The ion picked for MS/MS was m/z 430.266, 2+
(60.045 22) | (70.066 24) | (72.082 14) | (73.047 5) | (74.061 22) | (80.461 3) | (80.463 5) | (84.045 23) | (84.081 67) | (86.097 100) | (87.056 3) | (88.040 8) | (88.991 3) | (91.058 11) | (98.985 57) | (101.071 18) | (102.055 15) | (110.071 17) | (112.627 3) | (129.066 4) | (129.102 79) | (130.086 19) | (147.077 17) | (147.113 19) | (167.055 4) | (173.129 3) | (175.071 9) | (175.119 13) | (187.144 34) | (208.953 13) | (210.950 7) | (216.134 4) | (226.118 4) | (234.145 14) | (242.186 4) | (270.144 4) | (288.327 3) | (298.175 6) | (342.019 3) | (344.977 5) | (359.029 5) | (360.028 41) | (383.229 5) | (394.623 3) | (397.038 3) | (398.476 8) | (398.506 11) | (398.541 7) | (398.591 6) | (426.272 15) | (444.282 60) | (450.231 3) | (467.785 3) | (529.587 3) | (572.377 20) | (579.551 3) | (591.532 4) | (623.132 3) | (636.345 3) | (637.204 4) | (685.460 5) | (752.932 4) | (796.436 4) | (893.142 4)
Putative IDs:
* SSLKPLSK 99%
Monoisotopic mass: 858.5175 Da; Share of listed intensity explained: 53%; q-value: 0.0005; Neutral mass: 858.517 Da
Annotated peaks:
(60.045 22) <a1+> | (70.066 24) <imm. P> | (72.082 14) <?> | (73.047 5) <?> | (74.061 22) <?> | (80.461 3) <?> | (80.463 5) <?> | (84.045 23) <?> | (84.081 67) <imm. K-NH3> | (86.097 100) <imm. L/I> | (87.056 3) <?> | (88.040 8) <?> | (88.991 3) <?> | (91.058 11) <?> | (98.985 57) <?> | (101.071 18) <?> | (102.055 15) <?> | (110.071 17) <?> | (112.627 3) <?> | (129.066 4) <?> | (129.102 79) <y1-H2O+> | (130.086 19) <y1-NH3+> | (147.077 17) <a2+> | (147.113 19) <y1+> | (167.055 4) <?> | (173.129 3) <?> | (175.071 9) <b2+> | (175.119 13) <?> | (187.144 34) <?> | (208.953 13) <?> | (210.950 7) <?> | (216.134 4) <y2-H2O+> | (226.118 4) <?> | (234.145 14) <y2+> | (242.186 4) <?> | (270.144 4) <b3-H2O+> | (288.327 3) <?> | (298.175 6) <PLS internal> | (342.019 3) <?> | (344.977 5) <?> | (359.029 5) <?> | (360.028 41) <?> | (383.229 5) <?> | (394.623 3) <?> | (397.038 3) <?> | (398.476 8) <?> | (398.506 11) <?> | (398.541 7) <?> | (398.591 6) <?> | (426.272 15) <y4-H2O+> | (444.282 60) <y4+> | (450.231 3) <?> | (467.785 3) <?> | (529.587 3) <?> | (572.377 20) <y5+> | (579.551 3) <?> | (591.532 4) <?> | (623.132 3) <?> | (636.345 3) <?> | (637.204 4) <?> | (685.460 5) <y6+> | (752.932 4) <?> | (796.436 4) <?> | (893.142 4) <?>

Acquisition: The sample was sourced from Schistosoma mansoni. Conditions of this sample: material: esophageal fragment; time: adult, 45 days after mouse infection. The protein sample was treated with trypsin for digestion.